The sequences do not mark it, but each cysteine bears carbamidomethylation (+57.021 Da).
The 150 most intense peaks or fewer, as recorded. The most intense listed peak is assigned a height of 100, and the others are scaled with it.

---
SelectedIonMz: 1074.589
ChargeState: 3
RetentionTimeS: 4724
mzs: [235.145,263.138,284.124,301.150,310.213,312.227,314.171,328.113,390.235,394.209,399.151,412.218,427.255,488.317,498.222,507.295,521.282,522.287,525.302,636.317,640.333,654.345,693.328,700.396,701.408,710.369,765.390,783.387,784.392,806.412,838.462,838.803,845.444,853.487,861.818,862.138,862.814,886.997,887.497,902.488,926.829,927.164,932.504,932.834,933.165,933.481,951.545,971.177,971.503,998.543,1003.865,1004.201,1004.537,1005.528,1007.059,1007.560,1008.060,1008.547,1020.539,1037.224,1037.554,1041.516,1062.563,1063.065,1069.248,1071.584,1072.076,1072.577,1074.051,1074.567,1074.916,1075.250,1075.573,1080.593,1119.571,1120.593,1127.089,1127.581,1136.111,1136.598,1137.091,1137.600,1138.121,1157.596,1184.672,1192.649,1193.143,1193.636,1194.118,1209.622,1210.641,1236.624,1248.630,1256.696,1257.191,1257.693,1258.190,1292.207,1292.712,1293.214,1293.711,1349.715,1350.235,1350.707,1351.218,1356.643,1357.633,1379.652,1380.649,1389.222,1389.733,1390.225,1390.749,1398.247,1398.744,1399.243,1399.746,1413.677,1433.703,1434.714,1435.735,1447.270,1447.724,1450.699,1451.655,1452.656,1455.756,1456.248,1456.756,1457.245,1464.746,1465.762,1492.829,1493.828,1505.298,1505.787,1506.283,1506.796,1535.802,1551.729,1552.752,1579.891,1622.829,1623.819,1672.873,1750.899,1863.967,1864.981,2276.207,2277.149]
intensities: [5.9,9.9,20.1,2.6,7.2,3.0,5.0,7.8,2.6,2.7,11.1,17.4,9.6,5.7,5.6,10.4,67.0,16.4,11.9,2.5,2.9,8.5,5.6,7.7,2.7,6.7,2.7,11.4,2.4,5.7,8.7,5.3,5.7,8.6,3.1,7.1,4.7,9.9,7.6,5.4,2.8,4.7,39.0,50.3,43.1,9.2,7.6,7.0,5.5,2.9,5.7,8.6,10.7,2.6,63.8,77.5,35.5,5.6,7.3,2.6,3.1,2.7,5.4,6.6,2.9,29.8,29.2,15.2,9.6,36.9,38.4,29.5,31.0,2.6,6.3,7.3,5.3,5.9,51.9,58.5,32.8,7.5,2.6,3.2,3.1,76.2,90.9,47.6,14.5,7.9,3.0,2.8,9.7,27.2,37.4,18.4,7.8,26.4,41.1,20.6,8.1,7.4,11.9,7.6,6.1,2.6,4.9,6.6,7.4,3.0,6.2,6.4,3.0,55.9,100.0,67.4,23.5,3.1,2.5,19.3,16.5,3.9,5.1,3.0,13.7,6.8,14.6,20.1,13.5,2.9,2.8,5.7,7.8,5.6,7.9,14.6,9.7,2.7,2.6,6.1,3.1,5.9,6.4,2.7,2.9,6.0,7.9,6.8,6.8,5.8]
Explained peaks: 521.282 is y4 | 636.317 is y5 | 693.328 is y6 | 806.412 is y7 | 1020.539 is y9 | 1236.624 is y11 | 1434.714 is y13 | 845.444 is y15(2+) | 1007.059 is y18(2+) | 1071.584 is y19(2+) | 1136.111 is y20(2+) | 1192.649 is y21(2+) | 1256.696 is y22(2+) | 1292.207 is y23(2+) | 1349.715 is y24(2+) | 1398.247 is y25(2+) | 1455.756 is y26(2+) | 1505.298 is y27(2+) | 1003.865 is y27(3+) | 312.227 is b3 | 427.255 is b4 | 710.369 is b7 | 838.462 is b8 | 951.545 is b9 | 1080.593 is b10 | 1209.622 is b11 | 902.488 is y8-NH3 | 1672.873 is y15-NH3 | 998.543 is y18-NH3(2+) | 1127.089 is y20-H2O(2+) | 1389.222 is y25-H2O(2+) | 1389.733 is y25-NH3(2+) | 1447.270 is y26-NH3(2+) | 1062.563 is b10-H2O | 284.124 is int PDA | 314.171 is int VVD | 328.113 is int DPD | 399.151 is int DPDA | 412.218 is int PDAK | 525.302 is int PDAKL | 654.345 is int PDAKLE | 522.287 is y4 isotope | 1004.201 is y27(3+) isotope | 1004.537 is y27(3+) 2nd isotope | 1007.560 is y18(2+) isotope | 1008.060 is y18(2+) 2nd isotope | 1072.076 is y19(2+) isotope | 1072.577 is y19(2+) 2nd isotope | 1127.581 is y20-H2O(2+) isotope | 1193.143 is y21(2+) isotope | 1193.636 is y21(2+) 2nd isotope | 1257.191 is y22(2+) isotope | 1257.693 is y22(2+) 2nd isotope | 1258.190 is y22(2+) 3rd isotope | 1292.712 is y23(2+) isotope | 1293.214 is y23(2+) 2nd isotope | 1293.711 is y23(2+) 3rd isotope | 1390.225 is y25-NH3(2+) isotope | 1398.744 is y25(2+) isotope | 1399.243 is y25(2+) 2nd isotope | 1399.746 is y25(2+) 3rd isotope | 1456.248 is y26(2+) isotope | 1456.756 is y26(2+) 2nd isotope | 1457.245 is y26(2+) 3rd isotope | 1505.787 is y27(2+) isotope | 1506.283 is y27(2+) 2nd isotope | 1506.796 is y27(2+) 3rd isotope
Peptide candidates:
1) LVVDPDAKLEEPLIVRPTSETIIGDAFQR	confident, 99%
Modified residues: none
Chemical formula: C144H237N37O46
Calculated mass: 3220.7343 Da
Cleavages seen: 18 of 28

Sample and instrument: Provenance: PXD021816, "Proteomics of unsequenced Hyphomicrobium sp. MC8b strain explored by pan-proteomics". Species sampled: Hyphomicrobium sp. MC8b. Experimental condition: strain: MC8b; material: cells; medium: mineral minimal medium; time: exponential phase; genome: PRJEB40967. Protease: trypsin. Tandem mass spectra were obtained on Q Exactive HF.